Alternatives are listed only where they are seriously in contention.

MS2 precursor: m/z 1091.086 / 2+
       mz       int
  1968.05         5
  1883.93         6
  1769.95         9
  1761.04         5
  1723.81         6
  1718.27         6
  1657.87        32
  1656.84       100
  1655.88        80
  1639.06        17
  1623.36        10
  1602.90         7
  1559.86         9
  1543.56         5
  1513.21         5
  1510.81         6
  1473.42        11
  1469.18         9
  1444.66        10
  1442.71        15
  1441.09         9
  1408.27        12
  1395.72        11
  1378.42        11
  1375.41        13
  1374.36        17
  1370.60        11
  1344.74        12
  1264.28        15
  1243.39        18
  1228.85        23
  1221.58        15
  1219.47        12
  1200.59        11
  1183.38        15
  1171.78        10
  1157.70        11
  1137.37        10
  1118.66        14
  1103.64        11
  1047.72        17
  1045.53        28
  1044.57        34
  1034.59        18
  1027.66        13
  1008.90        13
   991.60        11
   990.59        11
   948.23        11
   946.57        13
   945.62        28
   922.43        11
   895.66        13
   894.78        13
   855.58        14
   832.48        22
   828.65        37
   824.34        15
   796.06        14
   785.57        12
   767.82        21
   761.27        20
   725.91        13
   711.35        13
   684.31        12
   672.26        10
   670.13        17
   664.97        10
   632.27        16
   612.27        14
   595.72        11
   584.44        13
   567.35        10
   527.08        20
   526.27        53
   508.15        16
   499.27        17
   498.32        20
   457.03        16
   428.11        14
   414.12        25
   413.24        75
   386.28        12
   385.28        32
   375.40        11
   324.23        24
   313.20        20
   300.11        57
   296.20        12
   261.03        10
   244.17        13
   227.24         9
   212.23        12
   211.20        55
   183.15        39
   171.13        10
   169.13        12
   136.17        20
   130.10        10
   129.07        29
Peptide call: SDPILPNTDAIVLAESAVLDK (confident, 99%)
Mods: none; Bond coverage: 12 of 20; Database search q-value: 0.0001
Ions assigned:
- y1-H2O+, 129.07
- b3+, 300.11
- a4+, 385.28
- b4+, 413.24
- b4+ iso1, 414.12
- a5+, 498.32
- b5+, 526.27
- b5+ iso1, 527.08
- y6+, 632.27
- y7+, 761.27
- y16++, 828.65
- y8+, 832.48
- y9+, 945.62
- y9+ iso1, 946.57
- y10+, 1044.57
- y10+ iso1, 1045.53
- y20++, 1047.72
- y11+, 1157.70
- y12+, 1228.85
- y14+, 1444.66
- y16+, 1655.88
- y16+ iso1, 1656.84

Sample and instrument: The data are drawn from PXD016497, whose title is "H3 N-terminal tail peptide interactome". The sample was sourced from Xenopus laevis. Streptavidin beads carrying biotinylated H3.3 tail peptides incubated with interphase or mitotic egg extracts, washed, on-bead trypsin/LysC digestion, C18 StageTip desalting; RSLCnano nanoLC coupled to an Orbitrap Fusion Tribrid; Sequest HF search (Proteome Discoverer). The sample: material: egg extract; extract: biotinylated H3.3 N-terminal tail peptide pull-down, streptavidin beads. Enzyme used for proteolysis: trypsin. The method of fragmentation was HCD. MS2 resolution: low (0.5 m/z tolerance).